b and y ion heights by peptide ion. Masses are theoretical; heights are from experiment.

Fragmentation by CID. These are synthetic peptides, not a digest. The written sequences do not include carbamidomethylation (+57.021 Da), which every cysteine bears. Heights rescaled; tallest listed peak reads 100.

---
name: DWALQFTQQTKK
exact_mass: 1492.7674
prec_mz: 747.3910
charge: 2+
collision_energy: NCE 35
peakList:
  275.208: 5  # y2
  302.114: 34  # b2
  373.151: 53  # b3
  376.255: 6  # y3
  486.235: 20  # b4
  504.314: 14  # y4
  561.319: 39  # y9++
  596.838: 63  # y10++
  614.293: 10  # b5
  632.373: 14  # y5
  674.338: 2  # b11++
  689.878: 100  # y11++
  733.420: 44  # y6
  761.362: 6  # b6
  862.409: 14  # b7
  880.489: 92  # y7
  990.468: 13  # b8
  1008.547: 74  # y8
  1118.526: 5  # b9
  1121.631: 37  # y9
  1192.668: 21  # y10
  1219.574: 6  # b10
  1347.669: 3  # b11

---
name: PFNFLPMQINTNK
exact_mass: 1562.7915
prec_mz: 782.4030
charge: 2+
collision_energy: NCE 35
peakList:
  245.128: 2  # b2
  359.171: 10  # b3
  476.246: 4  # y4
  506.240: 14  # b4
  589.330: 3  # y5
  603.321: 3  # y10++
  619.324: 21  # b5
  716.377: 1  # b6
  717.389: 3  # y6
  848.429: 2  # y7
  945.482: 100  # y8
  975.476: 1  # b8
  1058.566: 15  # y9
  1088.560: 2  # b9
  1205.635: 5  # y10
  1319.678: 7  # y11

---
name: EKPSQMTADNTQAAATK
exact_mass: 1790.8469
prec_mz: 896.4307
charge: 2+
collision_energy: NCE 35
peakList:
  319.198: 4  # y3
  390.235: 4  # y4
  461.272: 6  # y5
  666.298: 4  # b12++
  690.378: 4  # y7
  701.329: 4  # b6
  767.862: 100  # y15++
  802.376: 2  # b7
  804.421: 24  # y8
  823.378: 2  # b16++
  831.909: 13  # y16++
  873.413: 2  # b8
  919.448: 17  # y9
  988.440: 11  # b9
  990.485: 19  # y10
  1091.533: 33  # y11
  1222.573: 20  # y12
  1331.590: 4  # b12
  1350.632: 4  # y13
  1402.627: 4  # b13
  1437.664: 6  # y14
  1473.664: 4  # b14
  1534.717: 28  # y15
  1544.701: 4  # b15

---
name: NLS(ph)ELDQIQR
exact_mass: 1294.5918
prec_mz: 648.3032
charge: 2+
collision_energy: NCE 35
peakList:
  228.134: 22  # b2
  303.178: 47  # y2
  330.177: 2  # y5++
  386.719: 2  # y6++
  395.133: 11  # b3
  416.262: 52  # y3
  451.241: 2  # y7++
  524.175: 22  # b4
  534.740: 8  # y8++
  544.320: 50  # y4
  591.282: 52  # y9++
  637.259: 26  # b5
  659.347: 100  # y5
  752.286: 22  # b6
  772.431: 48  # y6
  880.345: 12  # b7
  901.474: 43  # y7
  993.429: 16  # b8
  1068.472: 66  # y8
  1121.487: 17  # b9

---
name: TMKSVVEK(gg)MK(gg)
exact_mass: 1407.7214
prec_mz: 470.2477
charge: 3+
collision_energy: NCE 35
peakList:
  224.615: 1  # b4++
  233.095: 10  # b2
  261.156: 100  # y1
  274.149: 2  # b5++
  317.671: 14  # y3++
  323.683: 15  # b6++
  361.190: 4  # b3
  382.192: 14  # y4++
  388.205: 18  # b7++
  392.196: 65  # y2
  431.726: 13  # y5++
  448.222: 14  # b4
  481.260: 4  # y6++
  509.273: 44  # b8++
  524.776: 4  # y7++
  547.291: 28  # b5
  574.794: 54  # b9++
  588.824: 39  # y8++
  634.334: 38  # y3
  646.359: 34  # b6
  654.344: 13  # y9++
  763.377: 29  # y4
  775.402: 15  # b7

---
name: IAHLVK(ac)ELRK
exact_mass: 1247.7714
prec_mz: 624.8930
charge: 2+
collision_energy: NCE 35
peakList:
  303.214: 6  # y2
  322.187: 25  # b3
  407.761: 3  # y6++
  416.298: 14  # y3
  417.248: 5  # b7++
  435.271: 11  # b4
  464.303: 8  # y7++
  473.790: 3  # b8++
  532.832: 100  # y8++
  534.340: 20  # b5
  545.341: 11  # y4
  551.840: 62  # b9++
  568.351: 25  # y9++
  704.445: 10  # b6
  715.446: 33  # y5
  814.515: 46  # y6
  833.488: 13  # b7
  927.599: 31  # y7
  946.572: 11  # b8
  1064.657: 4  # y8
  1102.673: 5  # b9

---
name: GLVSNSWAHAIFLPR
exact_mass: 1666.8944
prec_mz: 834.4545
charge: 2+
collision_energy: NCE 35
peakList:
  270.181: 1  # b3
  272.172: 23  # y2
  357.213: 3  # b4
  385.256: 25  # y3
  427.256: 4  # y7++
  462.774: 4  # y8++
  471.256: 2  # b5
  512.254: 1  # b10++
  532.324: 68  # y4
  555.814: 2  # y9++
  558.288: 4  # b6
  568.796: 1  # b11++
  599.330: 10  # y10++
  642.330: 3  # b12++
  645.408: 55  # y5
  656.352: 15  # y11++
  698.872: 11  # b13++
  699.867: 53  # y12++
  716.445: 73  # y6
  744.367: 4  # b7
  747.399: 5  # b14++
  749.402: 30  # y13++
  805.944: 42  # y14++
  815.405: 9  # b8
  853.504: 100  # y7
  924.541: 92  # y8
  952.464: 39  # b9
  1023.501: 42  # b10
  1110.621: 44  # y9
  1136.585: 57  # b11
  1197.653: 36  # y10
  1283.653: 36  # b12
  1311.696: 13  # y11
  1396.737: 54  # b13
  1398.728: 19  # y12
  1493.790: 2  # b14

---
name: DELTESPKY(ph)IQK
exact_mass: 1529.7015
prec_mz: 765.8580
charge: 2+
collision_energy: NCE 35
peakList:
  245.077: 13  # b2
  275.171: 6  # y2
  358.161: 14  # b3
  388.255: 6  # y3
  428.720: 6  # y6++
  459.209: 12  # b4
  472.236: 16  # y7++
  536.757: 4  # y8++
  572.234: 5  # b9++
  587.281: 80  # y9++
  588.251: 8  # b5
  628.776: 2  # b10++
  631.285: 16  # y4
  643.823: 92  # y10++
  675.283: 10  # b6
  692.805: 5  # b11++
  708.345: 49  # y11++
  759.380: 4  # y5
  856.433: 78  # y6
  900.431: 2  # b8
  943.465: 100  # y7
  1072.507: 14  # y8
  1143.461: 22  # b9
  1173.555: 27  # y9
  1256.545: 40  # b10
  1286.639: 5  # y10
  1384.603: 43  # b11

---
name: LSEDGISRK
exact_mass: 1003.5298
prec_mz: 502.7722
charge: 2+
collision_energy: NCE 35
peakList:
  147.113: 2  # y1
  201.123: 14  # b2
  280.679: 6  # y5++
  303.214: 8  # y2
  330.166: 4  # b3
  338.193: 10  # y6++
  390.246: 35  # y3
  402.714: 52  # y7++
  429.719: 2  # b8++
  445.193: 41  # b4
  446.230: 100  # y8++
  560.352: 97  # y5
  615.298: 4  # b6
  675.378: 48  # y6
  702.330: 1  # b7
  804.421: 37  # y7
  858.432: 14  # b8
  891.453: 15  # y8

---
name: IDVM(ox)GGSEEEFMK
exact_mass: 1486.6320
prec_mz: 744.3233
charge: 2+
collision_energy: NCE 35
peakList:
  229.118: 3  # b2
  278.153: 4  # y2
  328.187: 7  # b3
  425.222: 10  # y3
  475.222: 16  # b4
  478.705: 1  # y8++
  532.244: 7  # b5
  554.264: 9  # y4
  580.734: 14  # y10++
  589.265: 6  # b6
  630.268: 89  # y11++
  676.297: 2  # b7
  683.307: 11  # y5
  687.781: 7  # y12++
  805.340: 3  # b8
  812.349: 10  # y6
  899.382: 12  # y7
  934.382: 5  # b9
  956.403: 17  # y8
  1013.424: 100  # y9
  1063.425: 8  # b10
  1160.460: 39  # y10
  1210.493: 9  # b11
  1259.528: 9  # y11
  1341.534: 10  # b12
  1374.555: 4  # y12

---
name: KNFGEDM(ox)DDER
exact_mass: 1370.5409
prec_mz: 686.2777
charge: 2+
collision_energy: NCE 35
peakList:
  243.145: 7  # b2
  304.162: 74  # y2
  341.129: 30  # y5++
  390.214: 11  # b3
  398.643: 3  # y6++
  419.188: 20  # y3
  419.674: 3  # b7++
  447.235: 2  # b4
  463.164: 2  # y7++
  565.209: 12  # y9++
  576.278: 10  # b5
  622.230: 62  # y10++
  691.305: 8  # b6
  796.278: 21  # y6
  838.340: 5  # b7
  925.320: 13  # y7
  953.367: 14  # b8
  982.342: 34  # y8
  1068.394: 100  # b9
  1129.410: 50  # y9
  1197.436: 11  # b10
  1243.453: 38  # y10